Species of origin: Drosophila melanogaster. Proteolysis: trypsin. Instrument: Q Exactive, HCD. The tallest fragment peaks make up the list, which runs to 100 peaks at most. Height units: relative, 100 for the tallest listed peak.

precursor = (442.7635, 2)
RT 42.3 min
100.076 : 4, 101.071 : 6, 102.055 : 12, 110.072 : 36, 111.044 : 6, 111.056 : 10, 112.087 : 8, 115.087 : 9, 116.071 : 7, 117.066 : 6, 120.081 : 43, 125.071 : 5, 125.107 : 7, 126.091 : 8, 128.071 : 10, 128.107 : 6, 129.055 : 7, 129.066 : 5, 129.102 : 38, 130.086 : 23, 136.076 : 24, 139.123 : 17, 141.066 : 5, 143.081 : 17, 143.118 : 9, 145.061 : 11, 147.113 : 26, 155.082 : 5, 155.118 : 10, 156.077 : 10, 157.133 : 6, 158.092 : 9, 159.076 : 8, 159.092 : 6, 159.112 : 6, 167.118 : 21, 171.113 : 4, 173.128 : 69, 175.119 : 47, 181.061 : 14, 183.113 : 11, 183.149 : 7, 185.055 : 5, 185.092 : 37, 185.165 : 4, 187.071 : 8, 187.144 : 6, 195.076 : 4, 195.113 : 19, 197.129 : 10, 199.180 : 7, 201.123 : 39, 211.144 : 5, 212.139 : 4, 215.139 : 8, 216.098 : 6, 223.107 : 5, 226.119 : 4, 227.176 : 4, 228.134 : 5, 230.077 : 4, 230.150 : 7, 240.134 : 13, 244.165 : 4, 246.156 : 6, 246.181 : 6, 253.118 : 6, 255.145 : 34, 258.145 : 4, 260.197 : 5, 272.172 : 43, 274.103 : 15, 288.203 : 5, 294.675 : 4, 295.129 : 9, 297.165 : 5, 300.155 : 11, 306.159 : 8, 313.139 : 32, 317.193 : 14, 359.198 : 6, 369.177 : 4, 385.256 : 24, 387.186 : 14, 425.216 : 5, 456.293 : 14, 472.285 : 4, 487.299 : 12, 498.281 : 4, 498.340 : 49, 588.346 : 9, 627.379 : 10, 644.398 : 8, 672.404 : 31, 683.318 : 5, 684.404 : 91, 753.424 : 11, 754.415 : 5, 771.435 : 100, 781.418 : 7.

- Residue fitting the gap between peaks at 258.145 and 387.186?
  Gap: 129.041 | Match: glutamate (E) | Residue mass: 129.043

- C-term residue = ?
  Arginine (R).

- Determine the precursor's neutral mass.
  It is 883.512 Da, since (m/z − 1.00728) × 2 gives that value.

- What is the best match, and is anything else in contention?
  {"LSGEIIPR": 0.99}

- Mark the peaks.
  102.055 is imm(E), 112.087 is imm(R-NH3), 117.066 is internal SG-CO, 145.061 is internal SG, 158.092 is y1-NH3+, 159.076 is internal GE-CO, 173.128 is a2+, 175.119 is y1+, 183.113 is b2-H2O+, 183.149 is internal IP-CO, 187.071 is internal GE, 199.180 is internal II-CO, 201.123 is b2+, 211.144 is internal IP, 227.176 is internal II, 230.150 is a3+, 240.134 is b3-H2O+, 255.145 is y2-NH3+, 258.145 is b3+, 272.172 is y2+, 274.103 is internal SGE, 300.155 is internal GEI, 369.177 is b4-H2O+, 385.256 is y3+, 387.186 is b4+, 498.340 is y4+, 627.379 is y5+, 684.404 is y6+, 753.424 is y7-H2O+, 754.415 is y7-NH3+, 771.435 is y7+

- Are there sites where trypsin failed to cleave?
  Zero missed sites.

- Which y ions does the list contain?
  y1, y2, y3, y4, y5, y6 and y7.

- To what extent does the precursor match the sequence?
  m/z calculated: 442.7636. Resulting error: -0.3 ppm.